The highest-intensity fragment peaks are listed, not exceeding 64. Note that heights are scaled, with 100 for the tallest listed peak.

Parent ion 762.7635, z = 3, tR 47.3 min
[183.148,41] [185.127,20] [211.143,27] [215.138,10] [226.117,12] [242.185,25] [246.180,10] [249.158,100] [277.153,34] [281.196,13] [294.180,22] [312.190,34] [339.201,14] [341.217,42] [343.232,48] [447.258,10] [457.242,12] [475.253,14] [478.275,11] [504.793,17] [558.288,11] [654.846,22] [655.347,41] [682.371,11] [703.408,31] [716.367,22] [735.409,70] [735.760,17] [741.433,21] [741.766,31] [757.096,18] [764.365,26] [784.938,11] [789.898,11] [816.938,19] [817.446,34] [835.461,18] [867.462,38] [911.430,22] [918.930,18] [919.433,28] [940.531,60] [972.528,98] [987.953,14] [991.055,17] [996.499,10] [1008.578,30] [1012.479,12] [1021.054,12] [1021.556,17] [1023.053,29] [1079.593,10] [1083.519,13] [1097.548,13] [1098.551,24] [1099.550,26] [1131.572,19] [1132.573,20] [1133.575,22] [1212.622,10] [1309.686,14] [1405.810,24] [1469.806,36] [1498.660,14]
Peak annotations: y18(2+) = 972.53, y14(2+) = 735.41, b3 = 343.23, int IGAV = 341.22, y16(2+) = 867.46, y14 = 1469.81, y15(2+)+i = 817.45, int LTP = 312.19, y19(2+) = 1023.05, b2 = 242.19, int LTP-H2O = 294.18, y15(2+) = 816.94, b19(2+)+i = 1021.56, int PITY = 475.25, b19(2+) = 1021.05, y19(3+) = 682.37, y20(2+) = 1079.59, y2 = 246.18
Leading candidate: KLTPITYPQGLAM(+57.02)AKEIGAVK (prob. 0.25); KLTPITYPQGLAMAK(+57.02)EIGAVK (prob. 0.15)

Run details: organism=Mus musculus. Recorded for this sample: material: neutrophils; treatment: fMLP; bait GST-Rac1-G15A; extract: GST-Rac1-G15A pull-down, high-pH reversed-phase fractions. Digestion enzyme: trypsin. Spectra were acquired by HCD fragmentation; the instrument was Orbitrap Fusion Lumos.